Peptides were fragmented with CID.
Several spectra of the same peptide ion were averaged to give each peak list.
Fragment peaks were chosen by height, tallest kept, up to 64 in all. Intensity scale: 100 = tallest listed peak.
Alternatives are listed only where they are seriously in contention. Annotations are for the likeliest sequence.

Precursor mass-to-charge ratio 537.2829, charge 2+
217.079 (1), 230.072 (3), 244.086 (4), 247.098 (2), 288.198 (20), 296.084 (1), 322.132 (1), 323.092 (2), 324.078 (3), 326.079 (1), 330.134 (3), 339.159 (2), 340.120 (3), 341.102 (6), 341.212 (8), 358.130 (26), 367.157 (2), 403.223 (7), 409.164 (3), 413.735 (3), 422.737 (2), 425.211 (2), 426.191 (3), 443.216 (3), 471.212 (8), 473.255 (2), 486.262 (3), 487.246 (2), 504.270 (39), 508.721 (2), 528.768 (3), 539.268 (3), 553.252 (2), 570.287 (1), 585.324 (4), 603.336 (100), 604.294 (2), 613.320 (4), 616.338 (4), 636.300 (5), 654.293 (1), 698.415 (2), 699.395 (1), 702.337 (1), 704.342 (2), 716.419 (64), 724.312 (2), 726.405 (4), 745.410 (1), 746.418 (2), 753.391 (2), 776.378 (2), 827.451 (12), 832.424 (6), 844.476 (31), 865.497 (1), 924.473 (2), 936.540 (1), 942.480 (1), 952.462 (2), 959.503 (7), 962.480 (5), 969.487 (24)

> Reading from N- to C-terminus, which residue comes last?
R (arginine).

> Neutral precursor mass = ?
1072.551 Da, the result of (m/z minus 1.00728) times 2.

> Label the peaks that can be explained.
288.20 -> y(2), 403.22 -> y(3), 504.27 -> y(4), 603.34 -> y(5), 716.42 -> y(6), 844.48 -> y(7), 422.74 -> y(7)++, 959.50 -> y(8), 230.07 -> b(2), 358.13 -> b(3), 471.21 -> b(4), 486.26 -> y(4)-H2O, 487.25 -> y(4)-NH3, 585.32 -> y(5)-H2O, 698.42 -> y(6)-H2O, 699.40 -> y(6)-NH3, 827.45 -> y(7)-NH3, 413.74 -> y(7)-H2O++, 942.48 -> y(8)-NH3, 340.12 -> b(3)-H2O, 341.10 -> b(3)-NH3, 553.25 -> b(5)-NH3, 654.29 -> b(6)-NH3, 330.13 -> a(3), 443.22 -> a(4), 217.08 -> TD internal, 244.09 -> DQ internal, 341.21 -> QIV internal

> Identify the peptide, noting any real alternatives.
1. NDQIVTDLR (very strong)

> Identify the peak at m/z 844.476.
The m/z 844.476 peak is y(7), meaning the last 7 residues (QIVTDLR), charge 1+.

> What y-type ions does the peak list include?
y2, y3, y4, y5, y6, y7 and y8.

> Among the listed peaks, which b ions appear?
b2, b3 and b4.

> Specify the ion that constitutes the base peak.
Assignment for m/z 603.336: y(5), i.e. the last 5 residues (VTDLR), charge 1+.